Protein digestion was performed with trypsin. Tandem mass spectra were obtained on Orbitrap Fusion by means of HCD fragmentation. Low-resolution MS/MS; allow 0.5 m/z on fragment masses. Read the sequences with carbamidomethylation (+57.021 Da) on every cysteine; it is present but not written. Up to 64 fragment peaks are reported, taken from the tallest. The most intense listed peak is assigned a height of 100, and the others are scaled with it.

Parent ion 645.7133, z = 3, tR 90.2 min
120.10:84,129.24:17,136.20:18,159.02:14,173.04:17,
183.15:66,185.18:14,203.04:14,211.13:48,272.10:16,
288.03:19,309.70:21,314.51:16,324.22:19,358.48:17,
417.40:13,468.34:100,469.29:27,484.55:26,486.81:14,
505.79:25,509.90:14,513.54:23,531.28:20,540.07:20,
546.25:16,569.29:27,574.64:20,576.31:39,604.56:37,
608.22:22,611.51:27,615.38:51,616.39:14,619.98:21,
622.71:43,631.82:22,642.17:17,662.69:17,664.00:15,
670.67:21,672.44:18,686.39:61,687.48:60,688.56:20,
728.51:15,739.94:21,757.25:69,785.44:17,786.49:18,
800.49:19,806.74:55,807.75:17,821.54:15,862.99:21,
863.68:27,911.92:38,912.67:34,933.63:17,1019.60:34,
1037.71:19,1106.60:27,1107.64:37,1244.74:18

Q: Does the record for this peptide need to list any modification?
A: Negative.

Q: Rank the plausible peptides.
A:
  LPLVGLVHSSFVAFPVPR | 99%

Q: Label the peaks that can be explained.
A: {"y4": 468.34, "F immonium": 120.10, "y14 2+": 757.25, "a2": 183.15, "y6": 686.39, "y15 2+": 806.74, "y5": 615.38, "b2": 211.13, "y11 2+": 622.71, "b11 2+": 576.31, "y17 2+": 911.92, "y9": 1019.60, "y4 isotope": 469.29, "y10": 1106.60, "y17 3+": 608.22, "y16 2+": 862.99, "b3": 324.22, "y7": 785.44, "y2": 272.10, "y13 2+": 728.51, "y5 isotope": 616.39}

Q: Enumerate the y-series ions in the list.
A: y2, y4, y5, y6, y7, y9, y10, y11, y13, y14, y15, y16 and y17.

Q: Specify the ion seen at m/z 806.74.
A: m/z 806.74: y15 2+, the last 15 residues (VGLVHSSFVAFPVPR), charge 2+.